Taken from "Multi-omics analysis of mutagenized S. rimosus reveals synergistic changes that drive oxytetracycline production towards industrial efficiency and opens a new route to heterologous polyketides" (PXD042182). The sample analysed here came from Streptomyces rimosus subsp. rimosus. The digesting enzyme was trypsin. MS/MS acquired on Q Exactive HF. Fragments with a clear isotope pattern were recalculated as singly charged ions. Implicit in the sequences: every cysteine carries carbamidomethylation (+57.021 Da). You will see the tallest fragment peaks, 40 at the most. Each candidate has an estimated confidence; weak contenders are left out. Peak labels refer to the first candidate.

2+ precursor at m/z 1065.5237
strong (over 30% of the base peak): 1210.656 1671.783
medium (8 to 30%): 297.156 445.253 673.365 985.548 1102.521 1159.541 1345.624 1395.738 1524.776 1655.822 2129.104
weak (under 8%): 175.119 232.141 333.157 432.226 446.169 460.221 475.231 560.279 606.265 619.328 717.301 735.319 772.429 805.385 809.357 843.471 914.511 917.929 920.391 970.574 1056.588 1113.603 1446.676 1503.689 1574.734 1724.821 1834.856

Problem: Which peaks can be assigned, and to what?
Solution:
- 175.119: y1
- 232.141: y2
- 297.156: internal PGAA
- 333.157: internal FGQ
- 445.253: y4
- 446.169: internal GQME
- 475.231: b5
- 560.279: y5
- 606.265: b6
- 673.365: y6
- 717.301: b7-H2O
- 735.319: b7
- 772.429: y7
- 843.471: y8
- 914.511: y9
- 920.391: b9
- 985.548: y10
- 1056.588: y11
- 1113.603: y12
- 1210.656: y13
- 1395.738: y15
- 1524.776: y16
- 1655.822: y17

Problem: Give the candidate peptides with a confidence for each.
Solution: AAFGQMEGQPGAAAAVLDNVGR (confident, 99%)

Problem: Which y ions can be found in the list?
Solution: y1, y2, y4, y5, y6, y7, y8, y9, y10, y11, y12, y13, y15, y16 and y17.

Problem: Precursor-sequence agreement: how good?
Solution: We calculate m/z 1065.5235, so the error is +0.2 ppm.